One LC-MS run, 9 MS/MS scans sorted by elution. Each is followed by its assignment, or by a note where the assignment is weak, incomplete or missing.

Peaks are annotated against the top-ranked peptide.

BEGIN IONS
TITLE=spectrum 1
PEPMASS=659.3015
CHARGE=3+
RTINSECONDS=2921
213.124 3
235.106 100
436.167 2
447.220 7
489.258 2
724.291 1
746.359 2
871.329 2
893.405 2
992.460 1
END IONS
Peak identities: -
Peptide candidates: no confident match

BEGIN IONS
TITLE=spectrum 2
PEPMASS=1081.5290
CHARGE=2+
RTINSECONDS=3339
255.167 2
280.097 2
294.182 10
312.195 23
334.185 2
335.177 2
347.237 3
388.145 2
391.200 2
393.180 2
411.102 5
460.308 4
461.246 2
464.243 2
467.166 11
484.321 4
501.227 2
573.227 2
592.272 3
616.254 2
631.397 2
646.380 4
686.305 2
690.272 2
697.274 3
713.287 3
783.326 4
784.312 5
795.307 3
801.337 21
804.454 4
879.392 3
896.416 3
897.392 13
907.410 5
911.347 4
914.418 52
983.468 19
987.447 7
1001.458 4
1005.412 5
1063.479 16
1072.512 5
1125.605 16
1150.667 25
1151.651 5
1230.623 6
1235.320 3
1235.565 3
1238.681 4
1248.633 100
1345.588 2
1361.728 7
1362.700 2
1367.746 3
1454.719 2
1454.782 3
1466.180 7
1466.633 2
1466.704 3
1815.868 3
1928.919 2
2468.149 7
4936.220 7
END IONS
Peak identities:
347.237	y3
460.308	y4
646.380	y5
1248.633	y10
1361.728	y11
501.227	b5
616.254	b6
801.337	b8
914.418	b9
1815.868	b16
1928.919	b17
1150.667	y10-H3PO4
1230.623	y10-H2O
713.287	b7-NH3
783.326	b8-H2O
784.312	b8-NH3
896.416	b9-H2O
897.392	b9-NH3
1072.512	precursor-H2O 2+
388.145	int. QGSD
Peptide candidates:
- DIQGSDNAIPLS(+79.97)PQWLLSK - good, 90%
Chemical formula: C93H149N24O33P
Residues whose order the peaks leave open: D1-S5, N7-A8, P10-Q14, S18-K19

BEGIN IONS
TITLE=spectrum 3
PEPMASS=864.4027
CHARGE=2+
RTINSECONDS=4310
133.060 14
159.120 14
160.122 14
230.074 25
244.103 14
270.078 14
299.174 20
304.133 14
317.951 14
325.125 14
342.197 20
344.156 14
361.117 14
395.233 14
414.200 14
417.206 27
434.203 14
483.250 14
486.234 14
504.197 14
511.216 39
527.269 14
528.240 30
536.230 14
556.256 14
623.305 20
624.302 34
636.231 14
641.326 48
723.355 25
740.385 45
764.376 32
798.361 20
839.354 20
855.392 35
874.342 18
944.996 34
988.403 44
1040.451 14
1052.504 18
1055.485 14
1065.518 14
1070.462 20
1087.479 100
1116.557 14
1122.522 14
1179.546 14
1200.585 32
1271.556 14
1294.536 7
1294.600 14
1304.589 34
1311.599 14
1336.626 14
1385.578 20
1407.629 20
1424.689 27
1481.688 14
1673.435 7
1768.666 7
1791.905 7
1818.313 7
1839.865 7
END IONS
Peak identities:
133.060	y1
304.133	y3
417.206	y4
874.342	y8
988.403	y9
1087.479	y10
1200.585	y11
1271.556	y12
230.074	b2
528.240	b5
641.326	b6
740.385	b7
1311.599	b12
1424.689	b13
1481.688	b14
1070.462	y10-NH3
511.216	b5-NH3
623.305	b6-H2O
624.302	b6-NH3
723.355	b7-NH3
1065.518	b10-NH3
1179.546	b11-NH3
1294.536	b12-NH3
1407.629	b13-NH3
855.392	precursor-H2O 2+
299.174	int. INA
414.200	int. N(+0.98)INA
Peptide candidates:
- NN(+0.98)INAIVNNNNDLGNN - tentative, 55%
- NNIN(+0.98)AIVNNNNDLGNN - speculative, 20%
- N(+0.98)NINAIVNNNNDLGNN - speculative, 20%
Positional isomers that this scan does not fully resolve.

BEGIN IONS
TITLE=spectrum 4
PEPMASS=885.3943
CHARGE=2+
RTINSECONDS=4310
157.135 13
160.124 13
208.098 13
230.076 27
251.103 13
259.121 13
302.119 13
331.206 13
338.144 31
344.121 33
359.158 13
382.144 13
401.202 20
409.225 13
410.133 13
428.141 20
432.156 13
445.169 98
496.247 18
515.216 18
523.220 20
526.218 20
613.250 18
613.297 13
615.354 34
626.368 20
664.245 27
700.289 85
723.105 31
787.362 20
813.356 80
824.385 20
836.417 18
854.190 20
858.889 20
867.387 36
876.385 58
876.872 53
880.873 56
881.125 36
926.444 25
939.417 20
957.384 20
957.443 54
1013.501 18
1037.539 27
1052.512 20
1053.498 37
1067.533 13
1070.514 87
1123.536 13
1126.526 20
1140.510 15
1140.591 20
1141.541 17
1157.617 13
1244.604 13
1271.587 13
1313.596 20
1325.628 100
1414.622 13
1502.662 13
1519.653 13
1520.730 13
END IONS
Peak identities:
251.103	y2
338.144	y3
526.218	y5
613.250	y6
700.289	y7
813.356	y8
926.444	y9
1013.501	y10
1141.541	y11
1325.628	y13
230.076	b2
344.121	b3
445.169	b4
957.443	b9
1070.514	b10
1244.604	b12
1519.653	b15
1123.536	y11-H2O
428.141	b4-NH3
939.417	b9-H2O
1052.512	b10-H2O
1053.498	b10-NH3
1140.510	b11-NH3
1313.596	b13-H2O
1414.622	b14-H2O
1502.662	b15-NH3
876.385	precursor-H2O 2+
876.872	precursor-NH3 2+
Peptide candidates:
- DNNTPSQSIISSSTSTM - firm, 99%
Chemical formula: C69H116N20O32S
Residues whose order the peaks leave open: D1-N2, P5-S6, S13-T14, T16-M17

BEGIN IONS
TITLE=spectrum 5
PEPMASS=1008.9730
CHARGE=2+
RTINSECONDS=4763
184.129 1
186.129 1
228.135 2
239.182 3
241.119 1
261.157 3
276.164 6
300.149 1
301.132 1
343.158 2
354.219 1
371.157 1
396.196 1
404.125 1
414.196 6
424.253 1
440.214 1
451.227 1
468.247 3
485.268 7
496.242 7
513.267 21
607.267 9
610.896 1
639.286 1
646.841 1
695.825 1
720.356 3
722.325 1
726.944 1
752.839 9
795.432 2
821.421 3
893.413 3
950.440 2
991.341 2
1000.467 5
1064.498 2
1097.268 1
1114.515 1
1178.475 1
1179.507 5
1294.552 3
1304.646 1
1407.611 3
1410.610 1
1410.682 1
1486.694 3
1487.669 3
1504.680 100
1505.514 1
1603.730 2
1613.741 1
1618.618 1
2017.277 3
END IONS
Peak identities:
276.164	y2
607.267	y5
720.356	y6
821.421	y7
950.440	y8
1064.498	y9
1179.507	y10
1294.552	y11
1407.611	y12
1504.680	y13
752.839	y13 2+
1603.730	y14
300.149	b3
414.196	b4
513.267	b5
1410.682	b13
639.286	y11-NH3 2+
695.825	y12-NH3 2+
1486.694	y13-H2O
1487.669	y13-NH3
396.196	b4-H2O
496.242	b5-NH3
485.268	a5
1000.467	precursor-NH3 2+
228.135	int. LN
343.158	int. DLN
424.253	int. LNVP
Peptide candidates:
- ADLNVPLDDNQ(+0.98)TITDDTR - good, 90%
- ADLNVPLDDN(+0.98)QTITDDTR - speculative, 10%
Positional isomers that this scan does not fully resolve.
Chemical formula: C82H133N23O36
Residues whose order the peaks leave open: A1-L3, T14-D16, T17-R18

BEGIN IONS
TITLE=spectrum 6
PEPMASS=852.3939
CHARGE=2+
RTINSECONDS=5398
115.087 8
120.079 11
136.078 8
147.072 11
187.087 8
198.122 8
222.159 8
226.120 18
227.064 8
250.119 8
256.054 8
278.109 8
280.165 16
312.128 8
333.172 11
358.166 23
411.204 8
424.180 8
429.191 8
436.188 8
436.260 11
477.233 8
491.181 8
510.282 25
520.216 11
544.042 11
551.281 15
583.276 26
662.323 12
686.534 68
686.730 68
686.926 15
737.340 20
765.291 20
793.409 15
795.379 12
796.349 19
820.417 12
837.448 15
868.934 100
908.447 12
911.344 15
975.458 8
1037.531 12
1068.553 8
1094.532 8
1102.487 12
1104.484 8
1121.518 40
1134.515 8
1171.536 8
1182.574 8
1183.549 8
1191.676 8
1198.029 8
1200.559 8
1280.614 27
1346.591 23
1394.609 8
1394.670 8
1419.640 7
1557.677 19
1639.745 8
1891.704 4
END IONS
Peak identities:
147.072	y1
424.180	y3
796.349	y7
911.344	y8
1121.518	y10
1346.591	y12
358.166	b3
583.276	b5
793.409	b7
908.447	b8
1094.532	b10
1280.614	b12
1394.670	b13
1557.677	b14
1104.484	y10-NH3
227.064	b2-H2O
662.323	b6-H2O
436.260	int. LPQP
551.281	int. PQPID
136.078	immonium Y
Peptide candidates:
- DELPQPIDADSVNYQ - firm, 99%
Chemical formula: C73H110N18O29
Residues whose order the peaks leave open: D1-L3, P4-Q5, P6-I7, A9-D10, S11-V12

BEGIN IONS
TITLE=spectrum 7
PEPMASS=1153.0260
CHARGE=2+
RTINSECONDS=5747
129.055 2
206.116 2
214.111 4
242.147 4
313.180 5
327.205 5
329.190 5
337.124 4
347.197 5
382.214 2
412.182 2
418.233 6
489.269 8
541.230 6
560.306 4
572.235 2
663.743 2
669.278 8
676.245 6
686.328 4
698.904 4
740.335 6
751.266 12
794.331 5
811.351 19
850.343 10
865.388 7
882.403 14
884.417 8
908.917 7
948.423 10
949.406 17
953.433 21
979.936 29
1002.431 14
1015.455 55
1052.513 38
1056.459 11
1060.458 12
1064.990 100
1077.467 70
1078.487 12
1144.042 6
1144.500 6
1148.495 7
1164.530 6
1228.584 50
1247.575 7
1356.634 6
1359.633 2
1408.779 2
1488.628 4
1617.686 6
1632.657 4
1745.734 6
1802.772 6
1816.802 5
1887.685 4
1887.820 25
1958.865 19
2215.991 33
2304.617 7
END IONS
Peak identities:
347.197	y4
418.233	y5
489.269	y6
560.306	y7
1060.458	y11
1228.584	y13
1356.634	y14
327.205	b3
949.406	b6
1077.467	b7
1359.633	b10
1488.628	b11
1617.686	b12
1745.734	b13
1816.802	b14
1887.820	b15
1958.865	b16
2215.991	b19
329.190	y4-H2O
1144.042	precursor-H2O 2+
1144.500	precursor-NH3 2+
242.147	int. AAV
412.182	int. PANE
541.230	int. PANEE
669.278	int. PANEEQ
751.266	int. C(+305.07)TLQ
1078.487	b7 isotope
Peptide candidates:
- NLVC(+305.07)TLQPANEEQAAAAVSA - good, 85%
Chemical formula: C93H153N27O37S2
Residues whose order the peaks leave open: N1-V3, C4-L6, P8-A9, A17-S19

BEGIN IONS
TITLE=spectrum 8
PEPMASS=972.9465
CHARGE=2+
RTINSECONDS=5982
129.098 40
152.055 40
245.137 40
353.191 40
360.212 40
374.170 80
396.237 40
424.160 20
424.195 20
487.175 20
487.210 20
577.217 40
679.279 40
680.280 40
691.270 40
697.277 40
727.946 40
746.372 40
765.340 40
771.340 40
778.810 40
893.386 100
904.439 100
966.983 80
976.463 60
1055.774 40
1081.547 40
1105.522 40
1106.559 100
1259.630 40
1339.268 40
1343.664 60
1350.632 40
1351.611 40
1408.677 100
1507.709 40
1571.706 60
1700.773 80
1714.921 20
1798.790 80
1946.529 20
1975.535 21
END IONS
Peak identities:
360.212	y3
746.372	y6
893.386	y7
1105.522	y9
1351.611	y11
1408.677	y12
1571.706	y13
1700.773	y14
245.137	b2
374.170	b3
1798.790	b15
1507.709	y13-CH4SO
691.270	b6-H2O
424.160	int. MEY
Peptide candidates:
- LMEYGN(+0.98)MLVM(+15.99)EQENVK - tentative, 60%
- LMEYGNMLVM(+15.99)EQENVK picked at isotope +1 - speculative, 10%
- LMEYGN(+0.98)M(+15.99)LVMEQENVK - speculative, 5%

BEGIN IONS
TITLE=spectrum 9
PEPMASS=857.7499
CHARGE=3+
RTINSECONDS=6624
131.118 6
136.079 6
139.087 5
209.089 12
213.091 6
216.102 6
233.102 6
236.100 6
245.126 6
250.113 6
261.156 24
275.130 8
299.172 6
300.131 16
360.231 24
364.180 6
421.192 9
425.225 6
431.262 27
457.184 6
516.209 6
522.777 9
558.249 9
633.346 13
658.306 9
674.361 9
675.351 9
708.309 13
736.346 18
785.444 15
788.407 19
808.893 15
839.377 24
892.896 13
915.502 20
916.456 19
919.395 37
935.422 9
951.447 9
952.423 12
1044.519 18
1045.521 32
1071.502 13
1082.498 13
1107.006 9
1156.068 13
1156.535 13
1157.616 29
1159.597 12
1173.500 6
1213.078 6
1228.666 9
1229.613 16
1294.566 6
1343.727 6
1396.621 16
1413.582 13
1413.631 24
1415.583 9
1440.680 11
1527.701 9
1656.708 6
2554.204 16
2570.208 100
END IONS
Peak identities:
261.156	y2
360.231	y3
431.262	y4
674.361	y6
915.502	y8
1044.519	y9
522.777	y9 2+
1157.616	y10
1228.666	y11
275.130	b2
736.346	b6
952.423	b8
558.249	b9 2+
1527.701	b13
1656.708	b14
892.896	b15 2+
1156.068	b20 2+
1213.078	b21 2+
457.184	b4-NH3
935.422	b8-NH3
1396.621	b12-H2O
299.172	int. NAL
300.131	int. NNA
Peptide candidates:
- HHQAYVTN(+0.98)YNNALEQLDQAVNK - tentative, 45%
- HHQAYVTNYNN(+0.98)ALEQLDQAVNK - speculative, 20%
- HHQAYVTNYNNALEQLDQAVNK picked at isotope +1 - speculative, 5%
- HHQAYVTNYN(+0.98)NALEQLDQAVNK - speculative, 5%

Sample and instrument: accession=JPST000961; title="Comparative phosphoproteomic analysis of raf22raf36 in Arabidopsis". The sample was sourced from Arabidopsis thaliana. Proteins were subjected to digestion with trypsin. The mass spectrometer used for acquisition was TripleTOF 5600.